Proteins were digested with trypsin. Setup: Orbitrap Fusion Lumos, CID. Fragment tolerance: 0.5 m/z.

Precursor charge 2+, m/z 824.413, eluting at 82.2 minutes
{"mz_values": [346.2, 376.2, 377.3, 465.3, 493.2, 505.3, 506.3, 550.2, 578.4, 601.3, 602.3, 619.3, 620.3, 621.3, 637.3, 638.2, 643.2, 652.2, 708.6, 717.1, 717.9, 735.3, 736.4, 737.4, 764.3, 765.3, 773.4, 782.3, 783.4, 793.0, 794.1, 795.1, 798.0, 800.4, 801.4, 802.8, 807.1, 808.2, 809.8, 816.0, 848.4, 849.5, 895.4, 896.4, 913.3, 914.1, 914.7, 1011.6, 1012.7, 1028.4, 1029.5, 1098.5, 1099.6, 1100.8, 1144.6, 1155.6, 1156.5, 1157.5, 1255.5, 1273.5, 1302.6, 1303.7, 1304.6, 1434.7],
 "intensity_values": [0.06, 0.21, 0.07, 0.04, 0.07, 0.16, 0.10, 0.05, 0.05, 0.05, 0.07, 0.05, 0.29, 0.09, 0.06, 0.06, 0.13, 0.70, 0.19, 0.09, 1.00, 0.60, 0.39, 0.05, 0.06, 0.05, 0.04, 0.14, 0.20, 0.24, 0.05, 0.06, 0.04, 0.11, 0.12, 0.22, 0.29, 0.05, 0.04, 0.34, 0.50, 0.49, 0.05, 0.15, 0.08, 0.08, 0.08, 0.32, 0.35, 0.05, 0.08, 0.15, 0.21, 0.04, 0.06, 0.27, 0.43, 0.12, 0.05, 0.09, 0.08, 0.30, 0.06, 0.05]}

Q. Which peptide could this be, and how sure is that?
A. TLMFGSYLDDEK[TMT6plex]
Assignment confidence: 99%
Other contenders: none found

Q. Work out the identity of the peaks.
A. 376.2 [y1 +K[TMT6plex]]; 505.3 [y2 +E]; 620.3 [y3 +D]; 735.3 [y4 +D]; 848.4 [y5 +L]; 1011.6 [y6 +Y]; 1098.5 [y7 +S]; 1155.6 [y8 +G]; 578.4 [y8 2+]; 1302.6 [y9 +F]; 652.2 [y9 2+]; 346.2 [b3 +TLM]; 493.2 [b4 +F]; 550.2 [b5 +G]; 637.3 [b6 +S]; 800.4 [b7 +Y]; 913.3 [b8 +L]; 1028.4 [b9 +D]; 602.3 [y3-H2O]; 619.3 [b6-H2O]; 782.3 [b7-H2O]; 895.4 [b8-H2O]; 1255.5 [b11-NH3]; 465.3 [a4]; 377.3 [y1 isotope]; 621.3 [y3 isotope]

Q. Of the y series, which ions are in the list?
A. y1, y2, y3, y4, y5, y6, y7, y8 and y9.

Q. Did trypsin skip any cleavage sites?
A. There are none.

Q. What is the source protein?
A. Alpha-1-acid glycoprotein 2 (ORM2, P19652), residues 127 to 138.

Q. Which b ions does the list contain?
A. b3, b4, b5, b6, b7, b8 and b9.